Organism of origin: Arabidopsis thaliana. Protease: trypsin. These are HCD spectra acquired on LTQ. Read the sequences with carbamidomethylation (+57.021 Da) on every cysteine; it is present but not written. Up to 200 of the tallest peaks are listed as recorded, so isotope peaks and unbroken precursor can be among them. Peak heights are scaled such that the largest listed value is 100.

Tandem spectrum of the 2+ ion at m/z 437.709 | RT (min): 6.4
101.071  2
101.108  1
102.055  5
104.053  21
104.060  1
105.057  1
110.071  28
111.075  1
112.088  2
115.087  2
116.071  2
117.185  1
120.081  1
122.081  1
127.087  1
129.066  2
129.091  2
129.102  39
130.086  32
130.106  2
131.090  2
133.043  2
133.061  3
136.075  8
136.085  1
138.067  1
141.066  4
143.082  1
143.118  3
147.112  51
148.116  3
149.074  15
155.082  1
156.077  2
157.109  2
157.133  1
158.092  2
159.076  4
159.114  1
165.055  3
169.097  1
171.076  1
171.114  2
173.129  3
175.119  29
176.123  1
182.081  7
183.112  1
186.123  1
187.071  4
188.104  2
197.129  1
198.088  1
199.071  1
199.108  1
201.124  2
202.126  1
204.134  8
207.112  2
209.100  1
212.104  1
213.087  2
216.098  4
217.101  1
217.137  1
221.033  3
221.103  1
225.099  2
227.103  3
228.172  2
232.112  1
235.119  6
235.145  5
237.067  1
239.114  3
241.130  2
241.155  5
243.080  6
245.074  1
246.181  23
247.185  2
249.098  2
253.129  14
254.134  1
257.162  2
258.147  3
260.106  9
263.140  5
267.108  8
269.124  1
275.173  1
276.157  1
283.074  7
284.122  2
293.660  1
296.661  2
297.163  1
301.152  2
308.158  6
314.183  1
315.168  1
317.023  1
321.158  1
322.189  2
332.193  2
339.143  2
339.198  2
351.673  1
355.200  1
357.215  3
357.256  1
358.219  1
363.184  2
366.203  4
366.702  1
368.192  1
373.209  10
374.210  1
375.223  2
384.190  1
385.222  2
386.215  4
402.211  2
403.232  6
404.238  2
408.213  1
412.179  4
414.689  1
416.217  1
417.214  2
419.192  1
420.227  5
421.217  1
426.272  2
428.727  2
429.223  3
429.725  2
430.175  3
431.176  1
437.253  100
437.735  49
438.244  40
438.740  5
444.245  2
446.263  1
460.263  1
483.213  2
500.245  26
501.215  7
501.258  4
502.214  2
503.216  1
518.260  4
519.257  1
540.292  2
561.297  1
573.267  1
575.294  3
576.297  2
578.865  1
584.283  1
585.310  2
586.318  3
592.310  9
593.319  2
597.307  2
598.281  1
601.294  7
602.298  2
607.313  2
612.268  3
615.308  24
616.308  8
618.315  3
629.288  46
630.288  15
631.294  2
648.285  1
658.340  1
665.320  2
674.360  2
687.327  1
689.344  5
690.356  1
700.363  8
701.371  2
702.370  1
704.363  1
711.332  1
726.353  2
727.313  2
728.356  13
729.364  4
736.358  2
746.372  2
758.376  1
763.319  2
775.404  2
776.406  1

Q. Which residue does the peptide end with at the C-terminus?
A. Lysine (K).

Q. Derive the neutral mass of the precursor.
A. The value is 873.403 Da, the product of (m/z − 1.00728) and 2.

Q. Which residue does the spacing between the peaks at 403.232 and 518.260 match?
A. The gap is 115.028, which matches aspartate (D), residue mass 115.027.

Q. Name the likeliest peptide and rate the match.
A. MQPDAQGK
Probability: 0.99

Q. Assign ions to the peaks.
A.
y1: 147.112
y1-18: 129.102
y1-17: 130.086
y5-18: 500.245
y6: 615.308
Imm-M: 104.053
b2: 260.106
y2: 204.134
y6 iso1: 616.308
b2-17: 243.080
y4: 403.232
y6^2: 308.158
internal QPDA: 412.179
y5: 518.260
y1 iso1: 148.116
y1-18 iso1: 130.106
y3: 332.193
y1-17 iso1: 131.090
y4-18: 385.222
internal PDA: 284.122
y7-18^2: 363.184
Imm-Q: 101.071
y4 iso1: 404.238
y3-18: 314.183
y3-17: 315.168
Imm-K: 101.108
y6-17: 598.281
a2: 232.112
Imm-M iso1: 105.057
y2-18: 186.123

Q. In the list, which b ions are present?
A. b2.